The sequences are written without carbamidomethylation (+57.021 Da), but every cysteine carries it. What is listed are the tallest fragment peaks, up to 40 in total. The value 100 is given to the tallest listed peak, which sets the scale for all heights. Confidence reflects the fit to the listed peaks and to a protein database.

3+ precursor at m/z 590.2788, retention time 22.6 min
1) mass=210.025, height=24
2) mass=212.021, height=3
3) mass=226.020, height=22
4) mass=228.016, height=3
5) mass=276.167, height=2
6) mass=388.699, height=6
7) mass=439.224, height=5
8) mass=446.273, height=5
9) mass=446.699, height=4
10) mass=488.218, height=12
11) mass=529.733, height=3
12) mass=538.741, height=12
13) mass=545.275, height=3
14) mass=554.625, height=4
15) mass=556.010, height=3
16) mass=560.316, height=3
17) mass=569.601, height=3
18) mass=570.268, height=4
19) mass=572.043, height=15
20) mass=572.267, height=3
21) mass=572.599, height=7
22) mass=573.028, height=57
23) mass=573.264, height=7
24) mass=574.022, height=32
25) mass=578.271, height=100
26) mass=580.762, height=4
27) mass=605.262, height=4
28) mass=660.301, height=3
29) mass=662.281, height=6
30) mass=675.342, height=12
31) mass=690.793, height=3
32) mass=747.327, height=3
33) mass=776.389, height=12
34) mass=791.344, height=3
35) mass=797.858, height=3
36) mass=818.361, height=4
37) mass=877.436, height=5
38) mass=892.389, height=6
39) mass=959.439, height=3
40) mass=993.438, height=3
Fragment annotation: 276.167: y2; 388.699: y7++; 439.224: y8++; 446.273: y4; 446.699: b8++; 488.218: b9-H2O++; 538.741: b10-H2O++; 545.275: b5; 560.316: y5; 605.262: b11++; 660.301: b6; 662.281: b12++; 675.342: y6; 690.793: b13++; 747.327: b14++; 776.389: y7; 791.344: b7; 797.858: b15++; 877.436: y8; 892.389: b8; 993.438: b9
Candidate: KGEMVDMTTTDNGLTR (99%)
Elemental formula: C70H121N21O28S2
Intensity explained: 28%
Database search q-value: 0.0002
Residues the ladder does not order: K1-V5

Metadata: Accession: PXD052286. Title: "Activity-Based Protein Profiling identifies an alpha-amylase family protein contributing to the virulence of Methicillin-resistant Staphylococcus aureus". The specimen is from Staphylococcus aureus. Experimental condition: strain: USA300 JE2; material: cells; medium: tryptic soy agar with 100 mM MgCl2; time: 24 h growth; extract: streptavidin enrichment of probe-labelled proteins. Proteins were digested with trypsin. Mass spectrometer LTQ Orbitrap, fragmentation CID.